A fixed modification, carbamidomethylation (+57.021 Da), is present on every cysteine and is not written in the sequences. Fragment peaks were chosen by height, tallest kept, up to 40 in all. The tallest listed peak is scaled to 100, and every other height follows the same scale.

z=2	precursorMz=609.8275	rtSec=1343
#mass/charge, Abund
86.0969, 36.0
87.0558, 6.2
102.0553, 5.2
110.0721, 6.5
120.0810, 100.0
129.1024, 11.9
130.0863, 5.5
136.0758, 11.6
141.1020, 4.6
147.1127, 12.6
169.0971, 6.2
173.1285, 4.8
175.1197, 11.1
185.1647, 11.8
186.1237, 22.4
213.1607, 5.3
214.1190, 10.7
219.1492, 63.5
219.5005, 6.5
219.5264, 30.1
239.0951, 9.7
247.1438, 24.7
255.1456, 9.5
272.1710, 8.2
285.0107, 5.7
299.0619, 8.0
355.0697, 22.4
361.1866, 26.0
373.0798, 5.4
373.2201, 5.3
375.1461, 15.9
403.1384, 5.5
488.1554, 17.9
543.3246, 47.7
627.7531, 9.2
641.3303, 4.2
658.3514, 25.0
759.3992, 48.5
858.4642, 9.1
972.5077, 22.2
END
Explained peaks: y1 175.12 | y2 272.17 | y3 373.22 | y5 543.32 | y6 658.35 | y7 759.40 | y8 858.46 | y9 972.51 | b2 247.14 | b3 361.19 | y2-17 255.15 | y6-17 641.33 | a2 219.15 | int. VN-28 186.12 | int. VN 214.12 | Imm-L/I 86.10 | Imm-N 87.06 | Imm-F 120.08
Sequence: FVNVTN(deam)GITPR (99%)
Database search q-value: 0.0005 | Species: Saccharomyces cerevisiae | Observed mass: 1217.640 Da

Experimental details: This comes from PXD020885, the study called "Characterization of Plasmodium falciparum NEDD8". Origin (species): Saccharomyces cerevisiae. The sample: strain: BY4741; material: anti-HA immunoprecipitate of cell lysate; genotype: rub1 deletion expressing HA-tagged P. falciparum NEDD8; treatment: anti-HA immunoprecipitation; medium: YPD; extract: in-gel tryptic digest. The peptides come from proteins digested with trypsin. The spectra come from Q Exactive HF, and fragmentation was by HCD.